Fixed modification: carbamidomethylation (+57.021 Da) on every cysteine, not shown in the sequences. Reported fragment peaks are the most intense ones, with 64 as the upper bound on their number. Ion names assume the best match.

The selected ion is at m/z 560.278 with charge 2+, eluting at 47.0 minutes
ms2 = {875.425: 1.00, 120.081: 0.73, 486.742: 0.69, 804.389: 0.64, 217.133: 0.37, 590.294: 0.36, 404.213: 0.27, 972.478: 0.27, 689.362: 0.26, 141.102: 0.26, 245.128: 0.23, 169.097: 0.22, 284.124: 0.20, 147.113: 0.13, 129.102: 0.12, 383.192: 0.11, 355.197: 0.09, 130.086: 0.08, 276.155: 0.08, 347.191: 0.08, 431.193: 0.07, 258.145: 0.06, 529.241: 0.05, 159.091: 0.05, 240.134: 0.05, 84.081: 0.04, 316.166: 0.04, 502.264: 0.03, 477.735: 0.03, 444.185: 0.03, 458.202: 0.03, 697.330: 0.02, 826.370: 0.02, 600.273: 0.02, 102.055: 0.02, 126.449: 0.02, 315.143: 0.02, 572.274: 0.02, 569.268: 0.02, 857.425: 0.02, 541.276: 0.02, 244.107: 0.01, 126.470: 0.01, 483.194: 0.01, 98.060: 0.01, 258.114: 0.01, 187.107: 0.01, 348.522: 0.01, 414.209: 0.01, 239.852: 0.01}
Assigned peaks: 147.113 is y1 +K, 276.155 is y2 +E, 347.191 is y3 +A, 404.213 is y4 +G, 590.294 is y5 +W, 689.362 is y6 +V, 804.389 is y7 +D, 875.425 is y8 +A, 972.478 is y9 +P, 486.742 is y9^2, 245.128 is b2 +FP, 316.166 is b3 +A, 431.193 is b4 +D, 129.102 is y1-18, 130.086 is y1-17, 258.145 is y2-18, 477.735 is y9-18^2, 217.133 is a2, 141.102 is int PA-28, 169.097 is int PA, 244.107 is int WG, 284.124 is int PAD, 315.143 is int WGA, 383.192 is int PADV, 444.185 is int WGAE, 458.202 is int DVWG, 569.268 is int PADVW, 84.081 is K-17 immonium, 102.055 is E immonium, 120.081 is F immonium, 159.091 is W immonium
Candidates:
  FPADVWGAEK (99%)
Molecular formula: C53H74N12O15 | Calculated mass: 1118.5397 Da | Matched intensity: 93% | Protein: TauD/TfdA-like domain-containing protein (SMACR_02737, A0A8S9A6P8) | Residues: 139-148 | Organism: Sordaria macrospora | Precursor neutral mass: 1118.541 Da

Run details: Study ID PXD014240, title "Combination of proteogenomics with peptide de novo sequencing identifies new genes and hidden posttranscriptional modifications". organism=Sordaria macrospora. Recorded for this sample: strain: R19027 (wild type); genotype: wild type; genome: PRJNA391581; material: mycelium; time: 7 days; medium: BMM liquid medium; method: trypsin digestion, pH 8. Digestion enzyme: trypsin.